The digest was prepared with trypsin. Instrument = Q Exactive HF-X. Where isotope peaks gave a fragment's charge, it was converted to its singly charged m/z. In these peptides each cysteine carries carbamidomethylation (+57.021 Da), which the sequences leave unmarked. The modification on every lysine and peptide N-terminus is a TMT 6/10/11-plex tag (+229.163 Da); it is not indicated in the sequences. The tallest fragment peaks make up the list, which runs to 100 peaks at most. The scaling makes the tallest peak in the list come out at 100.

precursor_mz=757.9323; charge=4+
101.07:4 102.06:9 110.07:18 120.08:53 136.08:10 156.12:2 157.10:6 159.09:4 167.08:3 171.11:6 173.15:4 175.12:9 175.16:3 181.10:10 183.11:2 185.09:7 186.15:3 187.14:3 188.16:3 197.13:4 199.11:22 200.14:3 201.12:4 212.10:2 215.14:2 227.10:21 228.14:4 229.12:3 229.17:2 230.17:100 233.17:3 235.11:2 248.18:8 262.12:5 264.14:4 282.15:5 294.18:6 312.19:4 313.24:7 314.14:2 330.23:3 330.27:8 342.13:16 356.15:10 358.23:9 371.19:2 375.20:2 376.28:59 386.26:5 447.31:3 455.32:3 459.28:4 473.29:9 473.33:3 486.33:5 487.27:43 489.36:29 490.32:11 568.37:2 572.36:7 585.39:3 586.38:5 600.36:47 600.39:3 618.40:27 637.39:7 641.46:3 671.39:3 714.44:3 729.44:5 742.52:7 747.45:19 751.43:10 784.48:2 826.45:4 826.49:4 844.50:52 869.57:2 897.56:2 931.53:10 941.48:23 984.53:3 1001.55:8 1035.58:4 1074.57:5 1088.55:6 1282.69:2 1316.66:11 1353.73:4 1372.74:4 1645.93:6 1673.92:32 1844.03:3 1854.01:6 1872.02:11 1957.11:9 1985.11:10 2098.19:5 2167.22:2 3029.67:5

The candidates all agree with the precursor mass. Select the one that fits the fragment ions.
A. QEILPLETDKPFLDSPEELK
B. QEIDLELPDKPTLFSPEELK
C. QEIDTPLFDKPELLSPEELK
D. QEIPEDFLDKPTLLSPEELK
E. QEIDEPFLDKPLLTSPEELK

The answer is D, QEIPEDFLDKPTLLSPEELK. Matching b and y ions: 10 for A, 11 for B, 13 for C, 17 for D and 14 for E.

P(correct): 99%
Interpreted peaks: {"376.28": "y1", "489.36": "y2", "618.40": "y3", "747.45": "y4", "844.50": "y5", "931.53": "y6", "358.23": "b1", "487.27": "b2", "600.36": "b3", "826.45": "b5", "941.48": "b6", "1088.55": "b7", "1316.66": "b9", "1673.92": "b10", "1872.02": "b12", "1985.11": "b13", "2098.19": "b14", "600.39": "y3-H2O", "729.44": "y4-H2O", "826.49": "y5-H2O", "1854.01": "b12-H2O", "2167.22": "b15-H2O", "330.23": "a1", "459.28": "a2", "572.36": "a3", "1645.93": "a10", "1844.03": "a12", "1957.11": "a13", "157.10": "int. SP-CO", "167.08": "int. SP-H2O", "171.11": "int. PT-CO", "181.10": "int. PT-H2O", "183.11": "int. LS-H2O", "185.09": "int. SP", "187.14": "int. TL-CO", "197.13": "int. TL-H2O", "199.11": "int. PT", "201.12": "int. LS", "215.14": "int. TL", "227.10": "int. PE", "229.12": "int. LD", "294.18": "int. PTL-H2O", "312.19": "int. PTL", "314.14": "int. SPE", "342.13": "int. PED", "356.15": "int. PEE", "455.32": "int. KP", "473.29": "int. DK", "586.38": "int. LDK", "671.39": "int. DKPT", "101.07": "Imm-Q", "102.06": "Imm-E", "120.08": "Imm-F", "230.17": "tag ion"}